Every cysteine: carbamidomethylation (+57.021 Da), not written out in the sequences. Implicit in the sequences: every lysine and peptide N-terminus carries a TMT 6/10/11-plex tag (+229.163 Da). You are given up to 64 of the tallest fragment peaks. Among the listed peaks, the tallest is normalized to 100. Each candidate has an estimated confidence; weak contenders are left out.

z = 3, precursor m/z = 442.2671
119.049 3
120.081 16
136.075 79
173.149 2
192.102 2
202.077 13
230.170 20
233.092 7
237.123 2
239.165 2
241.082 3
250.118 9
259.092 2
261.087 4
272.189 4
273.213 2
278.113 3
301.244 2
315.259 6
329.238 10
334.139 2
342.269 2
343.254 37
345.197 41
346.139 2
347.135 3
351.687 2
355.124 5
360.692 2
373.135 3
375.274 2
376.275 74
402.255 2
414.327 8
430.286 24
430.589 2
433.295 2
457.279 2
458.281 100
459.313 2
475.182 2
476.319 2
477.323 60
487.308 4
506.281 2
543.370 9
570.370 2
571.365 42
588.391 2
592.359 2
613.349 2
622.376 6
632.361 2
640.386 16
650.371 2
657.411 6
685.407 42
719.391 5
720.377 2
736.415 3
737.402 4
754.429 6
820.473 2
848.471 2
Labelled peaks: y1 (376.275), y2 (477.323), y2(2+) (239.165), y3 (640.386), y4 (754.429), b1 (345.197), b2 (458.281), b3 (571.365), b4 (685.407), b5 (848.471), y2-H2O (459.313), y3-H2O (622.376), y4-H2O (736.415), y4-NH3 (737.402), a2 (430.286), a3 (543.370), a4 (657.411), a5 (820.473), int(NY-CO) (250.118), int(NY) (278.113), imm. Y (136.075), cleaved tag (230.170)
Suggested sequence: DLINYTK
Match confidence: 0.99
Could also be: none in contention
Modifications: only the fixed ones
Chemical formula: C55[13C]8H103N11[15N]2O17
Calculated monoisotopic mass: 1323.7804 Da
Matched intensity: 75%
Order taken from the database: none

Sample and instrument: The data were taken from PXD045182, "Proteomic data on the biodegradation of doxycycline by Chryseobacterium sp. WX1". Sample source (organism): Chryseobacterium sp. P567. Sample conditions: strain: WX1; material: cells; time: 24 h; medium: doxycycline degradation medium. The digesting enzyme was trypsin. These are HCD spectra acquired on Orbitrap Exploris 480.